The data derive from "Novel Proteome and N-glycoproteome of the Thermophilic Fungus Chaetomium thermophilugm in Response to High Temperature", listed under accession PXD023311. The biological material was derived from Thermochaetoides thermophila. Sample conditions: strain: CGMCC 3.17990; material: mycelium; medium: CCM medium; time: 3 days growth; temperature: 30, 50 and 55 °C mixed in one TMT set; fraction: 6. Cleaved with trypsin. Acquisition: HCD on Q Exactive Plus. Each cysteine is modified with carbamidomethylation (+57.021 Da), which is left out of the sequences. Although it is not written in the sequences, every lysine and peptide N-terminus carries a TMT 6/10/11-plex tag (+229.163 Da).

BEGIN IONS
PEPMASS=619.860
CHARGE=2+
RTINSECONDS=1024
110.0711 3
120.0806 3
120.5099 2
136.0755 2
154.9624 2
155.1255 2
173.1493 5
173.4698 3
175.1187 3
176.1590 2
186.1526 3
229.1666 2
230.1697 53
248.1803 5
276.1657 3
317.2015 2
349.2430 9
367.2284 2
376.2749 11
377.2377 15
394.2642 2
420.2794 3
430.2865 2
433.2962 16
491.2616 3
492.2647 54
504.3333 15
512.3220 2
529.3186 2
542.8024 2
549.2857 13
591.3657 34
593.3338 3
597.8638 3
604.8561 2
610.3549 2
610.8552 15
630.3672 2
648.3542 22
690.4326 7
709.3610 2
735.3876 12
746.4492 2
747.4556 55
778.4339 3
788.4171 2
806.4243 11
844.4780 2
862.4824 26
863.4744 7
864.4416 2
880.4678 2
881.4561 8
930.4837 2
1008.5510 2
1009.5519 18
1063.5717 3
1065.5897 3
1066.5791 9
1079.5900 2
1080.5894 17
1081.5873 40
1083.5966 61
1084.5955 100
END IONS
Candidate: FDGVSAGK (99%)
Monoisotopic mass: 1237.7072 Da; Backbone bonds with an ion: 7 of 7; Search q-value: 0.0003; Species: Chaetomium thermophilum; Neutral mass: 1237.705 Da
Peak labels: 747.4556 -> y6; 492.2647 -> b2; 230.1697 -> tag ion; 591.3657 -> y4; 862.4824 -> y7; 648.3542 -> b4; 433.2962 -> y2; 377.2377 -> b1; 504.3333 -> y3; 610.8552 -> precursor-H2O++; 549.2857 -> b3; 735.3876 -> b5; 376.2749 -> y1; 806.4243 -> b6; 349.2430 -> a1; 690.4326 -> y5; 120.0806 -> imm F; 788.4171 -> b6-H2O; 844.4780 -> y7-H2O